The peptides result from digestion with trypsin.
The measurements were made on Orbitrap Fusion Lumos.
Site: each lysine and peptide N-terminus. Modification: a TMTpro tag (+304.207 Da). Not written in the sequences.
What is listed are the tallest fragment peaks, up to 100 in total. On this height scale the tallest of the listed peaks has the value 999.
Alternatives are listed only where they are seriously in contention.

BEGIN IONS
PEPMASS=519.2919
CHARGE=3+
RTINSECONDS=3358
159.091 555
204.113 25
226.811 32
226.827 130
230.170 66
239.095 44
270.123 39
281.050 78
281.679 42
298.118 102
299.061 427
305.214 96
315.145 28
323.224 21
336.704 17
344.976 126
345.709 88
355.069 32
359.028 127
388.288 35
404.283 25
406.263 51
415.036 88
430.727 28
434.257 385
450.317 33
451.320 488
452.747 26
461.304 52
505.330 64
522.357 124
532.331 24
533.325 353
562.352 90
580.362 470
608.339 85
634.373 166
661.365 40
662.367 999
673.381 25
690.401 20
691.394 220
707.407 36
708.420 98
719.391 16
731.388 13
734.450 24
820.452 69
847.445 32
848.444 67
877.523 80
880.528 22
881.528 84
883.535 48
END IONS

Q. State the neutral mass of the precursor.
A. It is 1554.854 Da, since (m/z − 1.00728) × 3 gives that value.

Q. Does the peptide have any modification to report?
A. No.

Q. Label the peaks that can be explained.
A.
ion	m/z
y1	451.320
y2	580.362
y3	708.420
b1	434.257
b2	533.325
b3	662.367
b4	848.444
y2-H2O	562.352
y2-H2O 2+	281.679
y3-NH3	691.394
y3-H2O 2+	345.709
a1	406.263
a2	505.330
a3	634.373
a4	820.452
int. WQ	315.145
imm(W)	159.091
cleaved tag	305.214

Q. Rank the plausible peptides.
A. EVEWQEK (prob. 99%)

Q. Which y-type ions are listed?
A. y1, y2 and y3.

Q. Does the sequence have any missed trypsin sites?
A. There are none.

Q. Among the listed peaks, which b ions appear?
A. b1, b2, b3 and b4.